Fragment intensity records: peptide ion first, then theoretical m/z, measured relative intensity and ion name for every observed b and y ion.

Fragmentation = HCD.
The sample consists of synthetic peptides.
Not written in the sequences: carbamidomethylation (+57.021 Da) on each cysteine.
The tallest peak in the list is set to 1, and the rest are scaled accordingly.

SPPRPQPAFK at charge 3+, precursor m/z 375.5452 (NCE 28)
```text
147.113 [0.10] "y(1)"
185.092 [0.07] "b(2)"
294.181 [0.05] "y(2)"
422.245 [0.02] "y(7)++"
462.271 [0.07] "y(4)"
470.772 [1.00] "y(8)++"
519.298 [0.12] "y(9)++"
687.382 [0.03] "y(6)"
```

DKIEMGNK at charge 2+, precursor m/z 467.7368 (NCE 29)
```text
147.113 [0.27] "y(1)"
244.129 [0.35] "b(2)"
318.177 [0.11] "y(3)"
357.213 [0.13] "b(3)"
410.223 [0.24] "y(7)++"
449.218 [0.29] "y(4)"
578.260 [0.50] "y(5)"
691.344 [1.00] "y(6)"
```

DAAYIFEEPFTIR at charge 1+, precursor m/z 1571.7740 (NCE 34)
```text
175.119 [0.38] "y(1)"
187.071 [0.04] "b(2)"
258.108 [0.19] "b(3)"
288.203 [0.08] "y(2)"
389.251 [0.07] "y(3)"
421.172 [0.27] "b(4)"
534.256 [0.13] "b(5)"
633.372 [1.00] "y(5)"
681.324 [0.07] "b(6)"
762.414 [0.42] "y(6)"
810.367 [0.03] "b(7)"
891.457 [0.04] "y(7)"
939.409 [0.05] "b(8)"
1038.526 [0.02] "y(8)"
1456.747 [0.31] "y(12)"
```

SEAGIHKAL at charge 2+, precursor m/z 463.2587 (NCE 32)
```text
132.102 [0.10] "y(1)"
203.139 [0.08] "y(2)"
217.082 [1.00] "b(2)"
234.650 [0.02] "y(4)++"
288.119 [0.10] "b(3)"
291.192 [0.04] "y(5)++"
319.703 [0.09] "y(6)++"
331.234 [0.23] "y(3)"
345.140 [0.11] "b(4)"
355.221 [0.32] "y(7)++"
362.193 [0.02] "b(7)++"
397.711 [0.06] "b(8)++"
419.743 [0.05] "y(8)++"
458.225 [0.02] "b(5)"
468.293 [0.38] "y(4)"
581.377 [0.05] "y(5)"
595.283 [0.05] "b(6)"
638.398 [0.23] "y(6)"
709.436 [0.55] "y(7)"
723.378 [0.07] "b(7)"
794.416 [0.04] "b(8)"
838.478 [0.03] "y(8)"
```

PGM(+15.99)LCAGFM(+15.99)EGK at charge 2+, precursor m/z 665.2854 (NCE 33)
```text
147.113 [0.28] "y(1)"
155.081 [0.54] "b(2)"
204.134 [0.49] "y(2)"
302.117 [1.00] "b(3)"
333.177 [0.20] "y(3)"
415.201 [0.27] "b(4)"
480.212 [0.24] "y(4)"
575.232 [0.09] "b(5)"
627.281 [0.11] "y(5)"
646.269 [0.09] "b(6)"
684.302 [0.40] "y(6)"
755.339 [0.42] "y(7)"
850.359 [0.08] "b(8)"
915.370 [0.51] "y(8)"
1028.454 [0.28] "y(9)"
1232.511 [0.11] "y(11)"
```

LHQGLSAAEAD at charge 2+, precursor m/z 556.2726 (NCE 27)
```text
134.045 [0.56] "y(1)"
205.082 [0.98] "y(2)"
334.124 [0.08] "y(3)"
354.195 [0.11] "b(7)++"
379.209 [0.07] "b(3)"
389.714 [0.26] "b(8)++"
454.235 [0.64] "b(9)++"
489.754 [0.26] "b(10)++"
549.314 [0.21] "b(5)"
707.383 [0.33] "b(7)"
778.421 [0.48] "b(8)"
861.395 [0.07] "y(9)"
907.463 [1.00] "b(9)"
978.500 [0.12] "b(10)"
```

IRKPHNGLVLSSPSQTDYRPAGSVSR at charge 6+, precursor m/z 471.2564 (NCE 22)
```text
175.119 [0.01] "y(1)"
181.113 [0.01] "y(3)++"
224.629 [0.01] "y(4)++"
253.140 [0.01] "y(5)++"
262.151 [0.14] "y(2)"
270.192 [0.01] "b(2)"
306.187 [0.02] "b(8)+++"
316.703 [0.01] "b(5)++"
331.514 [0.01] "y(9)+++"
337.185 [0.01] "y(7)++"
339.210 [0.03] "b(9)+++"
361.219 [0.05] "y(3)"
369.856 [0.01] "y(10)+++"
373.725 [0.01] "b(6)++"
376.905 [0.01] "b(10)+++"
402.235 [0.03] "b(7)++"
403.539 [0.03] "y(11)+++"
405.916 [0.03] "b(11)+++"
415.236 [0.02] "y(8)++"
446.225 [0.01] "y(12)+++"
458.777 [0.63] "b(8)++"
496.288 [0.02] "b(14)+++"
496.767 [0.46] "y(9)++"
505.273 [0.01] "y(5)"
507.587 [0.47] "y(14)+++"
508.312 [1.00] "b(9)++"
536.597 [0.09] "y(15)+++"
554.281 [0.20] "y(10)++"
564.854 [0.17] "b(10)++"
565.608 [0.01] "y(16)+++"
572.657 [0.01] "b(16)+++"
603.303 [0.02] "y(17)+++"
604.805 [0.21] "y(11)++"
608.370 [0.06] "b(11)++"
651.886 [0.09] "b(12)++"
668.834 [0.03] "y(12)++"
673.363 [0.01] "y(7)"
712.350 [0.04] "y(13)++"
760.876 [0.07] "y(14)++"
804.392 [0.01] "y(15)++"
807.957 [0.01] "b(15)++"
847.908 [0.01] "y(16)++"
```

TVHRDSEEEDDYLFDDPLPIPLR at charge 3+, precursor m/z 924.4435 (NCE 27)
```text
175.119 [0.10] "y(1)"
201.123 [0.03] "b(2)"
298.200 [0.04] "y(5)++"
385.256 [0.71] "y(3)"
403.268 [0.04] "y(7)++"
542.239 [0.03] "b(9)++"
595.393 [0.78] "y(5)"
599.752 [0.11] "b(10)++"
657.266 [0.82] "b(11)++"
708.477 [0.10] "y(6)"
738.797 [0.77] "b(12)++"
795.339 [0.44] "b(13)++"
805.529 [1.00] "y(7)"
825.385 [0.04] "b(7)"
868.874 [0.16] "b(14)++"
920.556 [0.25] "y(8)"
926.387 [0.16] "b(15)++"
954.428 [0.04] "b(8)"
983.901 [0.32] "b(16)++"
1032.427 [0.13] "b(17)++"
1035.583 [0.48] "y(9)"
1088.969 [0.11] "b(18)++"
1182.652 [0.48] "y(10)"
1194.037 [0.04] "b(20)++"
1198.497 [0.05] "b(10)"
1295.736 [0.13] "y(11)"
1476.587 [0.05] "b(12)"
1589.671 [0.09] "b(13)"
```

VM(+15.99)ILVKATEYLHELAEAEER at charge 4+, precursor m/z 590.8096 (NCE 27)
```text
175.119 [0.05] "y(1)"
247.111 [0.30] "b(2)"
304.162 [0.14] "y(2)"
360.195 [0.08] "b(3)"
433.204 [0.05] "y(3)"
472.264 [0.06] "b(12)+++"
473.279 [0.09] "b(4)"
501.289 [0.07] "b(9)++"
504.241 [0.18] "y(4)"
515.278 [0.32] "b(13)+++"
542.257 [0.11] "y(9)++"
596.964 [0.07] "y(15)+++"
619.666 [0.10] "b(16)+++"
629.986 [0.08] "y(16)+++"
633.284 [0.16] "y(5)"
667.681 [0.21] "y(17)+++"
680.331 [0.07] "y(11)++"
704.321 [0.29] "y(6)"
705.376 [1.00] "y(18)+++"
707.892 [0.05] "b(12)++"
744.852 [0.08] "y(12)++"
754.388 [0.49] "y(19)+++"
772.413 [0.12] "b(13)++"
795.376 [0.13] "y(13)++"
817.405 [0.13] "y(7)"
828.955 [0.07] "b(14)++"
830.894 [0.16] "y(14)++"
894.942 [0.11] "y(15)++"
928.995 [0.07] "b(16)++"
944.476 [0.05] "y(16)++"
946.448 [0.13] "y(8)"
1083.506 [0.06] "y(9)"
```

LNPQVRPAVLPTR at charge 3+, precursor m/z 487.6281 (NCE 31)
```text
175.119 [0.09] "y(1)"
187.113 [0.01] "y(3)++"
228.134 [0.09] "b(2)"
243.655 [0.01] "y(4)++"
325.187 [0.01] "b(3)"
373.219 [0.08] "y(3)"
455.285 [0.02] "y(8)++"
486.303 [0.02] "y(4)"
504.819 [0.11] "y(9)++"
552.314 [0.01] "b(5)"
568.849 [0.14] "y(10)++"
585.372 [0.01] "y(5)"
617.375 [1.00] "y(11)++"
674.396 [0.06] "y(12)++"
753.462 [0.04] "y(7)"
```

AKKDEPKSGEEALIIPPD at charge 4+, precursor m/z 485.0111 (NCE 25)
```text
134.045 [0.07] "y(1)"
200.139 [0.02] "b(2)"
231.098 [0.32] "y(2)"
328.150 [1.00] "y(3)"
357.521 [0.01] "b(10)+++"
400.535 [0.04] "b(11)+++"
424.214 [0.06] "b(12)+++"
441.234 [0.05] "y(4)"
443.261 [0.02] "b(4)"
461.909 [0.06] "b(13)+++"
471.256 [0.01] "b(9)++"
499.603 [0.05] "b(14)+++"
535.777 [0.04] "b(10)++"
537.298 [0.02] "b(15)+++"
554.318 [0.01] "y(5)"
569.649 [0.01] "b(16)+++"
572.304 [0.05] "b(5)"
600.299 [0.19] "b(11)++"
635.817 [0.55] "b(12)++"
669.357 [0.01] "b(6)"
683.367 [0.04] "y(13)++"
692.359 [0.82] "b(13)++"
748.901 [0.66] "b(14)++"
797.452 [0.01] "b(7)"
805.443 [0.08] "b(15)++"
1383.711 [0.01] "b(13)"
```

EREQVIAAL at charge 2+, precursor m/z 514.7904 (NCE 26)
```text
132.102 [0.55] "y(1)"
203.139 [0.42] "y(2)"
274.176 [0.12] "y(3)"
321.664 [0.05] "b(5)++"
378.206 [0.16] "b(6)++"
387.260 [0.04] "y(4)"
413.725 [0.39] "b(7)++"
449.243 [0.10] "b(8)++"
543.252 [0.05] "b(4)"
642.321 [0.45] "b(5)"
755.405 [0.63] "b(6)"
826.442 [1.00] "b(7)"
897.479 [0.62] "b(8)"
```